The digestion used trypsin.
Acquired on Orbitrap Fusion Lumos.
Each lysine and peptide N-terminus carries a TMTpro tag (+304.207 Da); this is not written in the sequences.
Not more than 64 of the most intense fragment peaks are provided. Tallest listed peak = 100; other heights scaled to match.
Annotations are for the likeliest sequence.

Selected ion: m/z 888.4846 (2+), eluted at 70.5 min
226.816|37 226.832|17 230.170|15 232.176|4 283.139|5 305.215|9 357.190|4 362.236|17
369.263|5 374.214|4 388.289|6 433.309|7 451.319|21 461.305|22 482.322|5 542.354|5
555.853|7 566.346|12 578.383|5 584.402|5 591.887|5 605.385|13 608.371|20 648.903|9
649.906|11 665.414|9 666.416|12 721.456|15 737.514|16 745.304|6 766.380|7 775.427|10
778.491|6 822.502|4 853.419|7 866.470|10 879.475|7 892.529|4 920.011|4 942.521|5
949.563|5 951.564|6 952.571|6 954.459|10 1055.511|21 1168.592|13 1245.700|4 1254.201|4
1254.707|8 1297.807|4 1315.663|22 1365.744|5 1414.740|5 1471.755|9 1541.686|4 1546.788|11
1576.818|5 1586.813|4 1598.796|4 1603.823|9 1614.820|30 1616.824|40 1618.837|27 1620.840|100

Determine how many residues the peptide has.
Peptide length = 14 residues.

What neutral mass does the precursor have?
Multiplying (m/z − 1.00728) by 2 gives a neutral mass of 1774.955 Da.

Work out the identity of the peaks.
[(374.214, "y3"), (766.380, "y7"), (853.419, "y8"), (954.459, "y9"), (1055.511, "y10"), (1168.592, "y11"), (1315.663, "y12"), (1414.740, "y13"), (362.236, "b1"), (461.305, "b2"), (608.371, "b3"), (721.456, "b4"), (822.502, "b5"), (357.190, "y3-NH3"), (433.309, "a2"), (879.475, "precursor-H2O++"), (305.215, "intact tag")]

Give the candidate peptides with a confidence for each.
GVFITTSGFTSQAR
Est. probability: 99%
Alternatives: none in contention

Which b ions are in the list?
b1, b2, b3, b4 and b5.

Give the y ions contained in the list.
y3, y7, y8, y9, y10, y11, y12 and y13.

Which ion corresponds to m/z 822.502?
The ion b5 gives the peak at m/z 822.502; it corresponds to the first 5 residues (GVFIT), charge 1+.

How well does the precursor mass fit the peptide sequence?
The calculated m/z comes out at 888.4842, for an error of +0.5 ppm.